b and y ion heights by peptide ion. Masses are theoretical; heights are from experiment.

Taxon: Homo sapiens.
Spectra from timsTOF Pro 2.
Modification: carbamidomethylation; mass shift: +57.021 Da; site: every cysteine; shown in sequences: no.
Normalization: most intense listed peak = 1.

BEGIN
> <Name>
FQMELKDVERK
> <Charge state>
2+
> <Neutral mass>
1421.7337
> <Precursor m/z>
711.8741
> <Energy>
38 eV
M/Z	rel. int.	ion
531.325	0.783	y4
536.217	1.000	b4
646.352	0.339	y5
774.447	0.365	y6
887.531	0.200	y7
892.423	0.478	b7
1016.573	0.104	y8
1147.614	0.183	y9
END

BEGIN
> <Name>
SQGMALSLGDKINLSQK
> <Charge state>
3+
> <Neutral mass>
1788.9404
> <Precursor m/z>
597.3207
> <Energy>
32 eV
M/Z	rel. int.	ion
589.330	0.302	y5
601.841	0.389	y11++
658.383	1.000	y12++
693.901	0.438	y13++
702.414	0.333	y6
759.421	0.679	y14++
787.932	0.568	y15++
830.509	0.395	y7
1002.558	0.420	y9
1115.642	0.179	y10
1202.674	0.315	y11
END

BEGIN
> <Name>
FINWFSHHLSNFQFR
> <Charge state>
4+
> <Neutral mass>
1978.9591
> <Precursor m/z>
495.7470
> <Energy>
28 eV
M/Z	rel. int.	ion
261.160	0.625	b2
299.161	0.990	y4++
322.187	1.000	y2
375.203	0.452	b3
450.246	0.433	y3
524.770	0.923	y8++
597.314	0.664	y4
636.815	0.769	y10++
692.333	0.260	b11++
710.349	0.683	y11++
711.357	0.221	y5
795.382	0.192	b6
798.389	0.106	y6
860.411	0.625	y13++
911.473	0.414	y7
1048.532	0.615	y8
1383.659	0.461	b11
END

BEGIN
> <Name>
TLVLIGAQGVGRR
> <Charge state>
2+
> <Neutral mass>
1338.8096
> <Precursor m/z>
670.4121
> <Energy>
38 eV
M/Z	rel. int.	ion
314.207	0.813	b3
427.292	0.626	b4
540.376	0.780	b5
544.331	1.000	y5
668.434	0.901	b7
672.390	0.670	y6
743.427	0.242	y7
800.449	0.264	y8
913.533	0.099	y9
1009.604	0.736	b11
1026.617	0.253	y10
1165.705	0.868	b12
END